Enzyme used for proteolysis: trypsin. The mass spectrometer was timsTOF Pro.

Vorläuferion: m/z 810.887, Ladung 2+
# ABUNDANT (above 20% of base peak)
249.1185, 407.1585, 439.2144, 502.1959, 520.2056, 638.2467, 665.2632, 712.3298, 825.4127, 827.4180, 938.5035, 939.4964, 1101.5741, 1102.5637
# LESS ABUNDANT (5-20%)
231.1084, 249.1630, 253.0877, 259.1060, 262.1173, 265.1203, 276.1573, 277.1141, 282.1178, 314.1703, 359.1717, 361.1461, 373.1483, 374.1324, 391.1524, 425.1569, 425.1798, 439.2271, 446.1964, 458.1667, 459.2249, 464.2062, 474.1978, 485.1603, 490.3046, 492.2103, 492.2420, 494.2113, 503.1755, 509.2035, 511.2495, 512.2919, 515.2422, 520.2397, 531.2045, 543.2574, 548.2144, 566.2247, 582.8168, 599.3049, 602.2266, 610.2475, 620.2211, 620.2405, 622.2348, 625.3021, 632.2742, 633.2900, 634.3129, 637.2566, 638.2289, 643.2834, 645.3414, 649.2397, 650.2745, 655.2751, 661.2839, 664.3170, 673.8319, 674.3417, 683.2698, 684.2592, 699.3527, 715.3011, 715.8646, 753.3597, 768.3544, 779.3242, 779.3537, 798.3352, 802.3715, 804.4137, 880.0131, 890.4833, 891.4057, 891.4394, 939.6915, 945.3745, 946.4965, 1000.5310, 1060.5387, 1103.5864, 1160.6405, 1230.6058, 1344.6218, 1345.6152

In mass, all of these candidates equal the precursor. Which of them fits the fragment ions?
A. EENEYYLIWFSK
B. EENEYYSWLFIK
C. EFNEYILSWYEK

EFNEYILSWYEK, listed as C. Compare the matched b and y ions: 0 for A, 0 for B and 12 for C.

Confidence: 0.99
Interpreted peaks: a2 at 249.1185; b2-H2O at 259.1060; internal-FN at 262.1173; y2 at 276.1573; b2 at 277.1141; b3-H2O at 373.1483; b3-NH3 at 374.1324; internal-NEY at 407.1585; y3 at 439.2144; a4 at 492.2103; b4-H2O at 502.1959; b4-NH3 at 503.1755; b4 at 520.2056; internal-NEYI at 520.2397; internal-SWYE at 566.2247; y4 at 625.3021; a5 at 655.2751; y10-NH3++ at 664.3170; b5-H2O at 665.2632; b5 at 683.2698; y5 at 712.3298; b6-NH3 at 779.3242; precursor-NH3++ at 802.3715; y6 at 825.4127; b7-H2O at 891.4394; y7 at 938.5035; y8 at 1101.5741; y9 at 1230.6058; b10 at 1345.6152